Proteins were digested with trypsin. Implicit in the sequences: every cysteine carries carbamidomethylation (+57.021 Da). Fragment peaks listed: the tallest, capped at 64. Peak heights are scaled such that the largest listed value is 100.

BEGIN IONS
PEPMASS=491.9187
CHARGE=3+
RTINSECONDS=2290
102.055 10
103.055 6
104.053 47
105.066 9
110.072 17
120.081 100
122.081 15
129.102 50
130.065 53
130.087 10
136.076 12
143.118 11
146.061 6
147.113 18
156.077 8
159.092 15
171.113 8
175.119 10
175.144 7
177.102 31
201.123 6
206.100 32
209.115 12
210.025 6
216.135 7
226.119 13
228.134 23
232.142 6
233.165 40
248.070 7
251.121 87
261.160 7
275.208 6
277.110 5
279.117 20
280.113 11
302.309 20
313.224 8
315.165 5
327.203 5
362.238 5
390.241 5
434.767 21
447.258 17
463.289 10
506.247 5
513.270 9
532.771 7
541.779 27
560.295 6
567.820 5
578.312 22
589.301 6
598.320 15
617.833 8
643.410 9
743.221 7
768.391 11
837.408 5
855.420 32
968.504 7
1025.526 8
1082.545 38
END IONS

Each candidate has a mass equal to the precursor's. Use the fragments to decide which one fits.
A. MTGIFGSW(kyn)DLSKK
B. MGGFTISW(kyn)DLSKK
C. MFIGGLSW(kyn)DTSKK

C
Count the b and y ions that match: 3 for A, 3 for B and 15 for C.

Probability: 90%
Fragment annotation: immonium M = 104.053, immonium F = 120.081, y1-H2O = 129.102, y1-NH3 = 130.087, int IG-CO = 143.118, y1 = 147.113, immonium W = 159.092, int IG = 171.113, int LS = 201.123, int SK = 216.135, int IGG = 228.134, int FI-CO = 233.165, a2 = 251.121, int FI = 261.160, y2 = 275.208, b2 = 279.117, int GGLS = 315.165, y3 = 362.238, y4 = 463.289, b5 = 506.247, y9^2 = 513.270, y10-H2O^2 = 532.771, y10^2 = 541.779, y5-H2O = 560.295, y5 = 578.312, y11^2 = 598.320, y6 = 768.391, y7-H2O = 837.408, y7 = 855.420, y8 = 968.504, y9 = 1025.526, y10 = 1082.545